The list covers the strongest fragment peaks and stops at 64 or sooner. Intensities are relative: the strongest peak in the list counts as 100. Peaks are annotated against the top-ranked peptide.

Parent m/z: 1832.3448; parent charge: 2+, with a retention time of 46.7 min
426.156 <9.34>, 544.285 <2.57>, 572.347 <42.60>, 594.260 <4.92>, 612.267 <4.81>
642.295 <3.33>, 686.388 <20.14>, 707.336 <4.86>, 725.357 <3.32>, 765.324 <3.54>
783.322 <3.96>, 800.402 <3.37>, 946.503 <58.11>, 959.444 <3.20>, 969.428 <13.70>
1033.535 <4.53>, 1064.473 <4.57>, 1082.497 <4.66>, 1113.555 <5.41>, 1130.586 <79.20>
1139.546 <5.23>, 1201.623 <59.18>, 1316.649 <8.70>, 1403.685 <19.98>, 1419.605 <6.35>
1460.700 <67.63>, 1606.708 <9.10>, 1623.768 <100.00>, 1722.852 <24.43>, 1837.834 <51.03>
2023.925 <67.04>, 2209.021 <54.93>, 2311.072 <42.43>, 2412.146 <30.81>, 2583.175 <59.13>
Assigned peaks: 572.35 y5; 686.39 y6; 946.50 y8; 1033.54 y9; 1130.59 y10; 1201.62 y11; 1316.65 y12; 1403.69 y13; 1460.70 y14; 1623.77 y15; 1722.85 y16; 1837.83 y17; 2023.93 y18; 2209.02 y20; 612.27 b5; 725.36 b6; 969.43 b8; 1082.50 b9; 1139.55 b10; 1113.56 y10-NH3; 594.26 b5-H2O; 707.34 b6-H2O
First choice: SVYFDLEDLGNTTGQWDVYGSDAPSPYNPLQSK
Estimated probability: 0.99
Lower-ranked matches: -
Elemental formula: C164H235N39O57 | Matched intensity: 79% | Backbone bonds with an ion: 19 of 32 | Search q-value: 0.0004 | Measured neutral mass: 3662.675 Da | Order not shown by the fragments: S1-D5, E7-D8, N11-T13, G14-Q15, P26-Y27, P29-K33

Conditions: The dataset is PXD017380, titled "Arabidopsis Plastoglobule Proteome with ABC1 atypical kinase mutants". Source organism: Arabidopsis thaliana. Digested with trypsin. The measurements were made on Q Exactive.